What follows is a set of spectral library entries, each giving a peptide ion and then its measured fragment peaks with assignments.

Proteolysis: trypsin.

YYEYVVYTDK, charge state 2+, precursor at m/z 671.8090
86.102 102
91.062 125
104.058 80
119.054 137
120.085 91
129.106 83 y1-H2O
136.081 999 a1
147.115 117 y1
193.098 80
222.101 102
235.151 284 internal YV-CO
244.135 72 y2-H2O
245.111 68 y2-NH3
247.112 91 internal YT-H2O
251.125 114
254.118 83
262.142 273 y2
263.140 137 internal YV
265.103 69
265.118 184 internal YT
265.130 230
275.105 91 internal YE-H2O
293.115 355 internal YE
299.137 442 a2
299.149 397
316.147 68
327.144 125 b2
332.130 68
363.189 148 y3
374.177 102 internal EYV-H2O
392.187 114 internal EYV
415.168 91
449.191 68
456.177 114 b3
459.150 80
508.234 102 y4-H2O
526.232 137 y4
526.271 137
625.332 117 y5
887.450 114 y7
Confidence: very strong, 99%